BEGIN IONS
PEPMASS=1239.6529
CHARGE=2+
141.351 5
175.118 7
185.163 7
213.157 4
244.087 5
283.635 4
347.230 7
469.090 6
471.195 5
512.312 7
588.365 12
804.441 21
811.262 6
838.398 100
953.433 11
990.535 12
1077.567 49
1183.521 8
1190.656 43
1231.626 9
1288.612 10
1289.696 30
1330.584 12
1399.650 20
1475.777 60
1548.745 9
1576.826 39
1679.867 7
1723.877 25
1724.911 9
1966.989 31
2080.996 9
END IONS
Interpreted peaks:
347.230  y3 +SLK
588.365  y5 +LQ
804.441  y7 +SE
990.535  y9 +SV
1077.567  y10 +S
1190.656  y11 +I
1289.696  y12 +V
1475.777  y14 +GE
1576.826  y15 +T
1723.877  y16 +F
1966.989  y18 +DQ
213.157  b2 +LV
512.312  b5 +EGL
1288.612  b12
185.163  a2
Shortlist:
1. LVEGLDQFTGEVISSVSELQSLK, probability 0.99
Calculated mass: 2477.2901 Da | Intensity explained: 61% | Backbone bonds with an ion: 12 of 22 | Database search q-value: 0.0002 | From protein: Midasin (MDN1, Q9NU22) | Position in protein: 4080-4102 | Organism: Homo sapiens | Neutral mass: 2477.291 Da | Residues whose order the peaks leave open: L1-V2, E3-L5, D6-Q7, G10-E11, S15-V16, S17-E18, L19-Q20, S21-K23

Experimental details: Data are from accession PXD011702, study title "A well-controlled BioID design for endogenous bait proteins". Species of origin: Homo sapiens. Recorded for this sample: strain: HCT116; material: cells; treatment: doxorubicin and biotin; dose: doxorubicin 1 µM; biotin 50 µM; time: 24 h; medium: McCoy's 5A with dialyzed FBS; extract: streptavidin enrichment of biotinylated proteins. For digestion, trypsin was used. The instrument in this experiment was Q Exactive. The peak lists were processed by MaxQuant, which moves fragments of known charge to their 1+ m/z.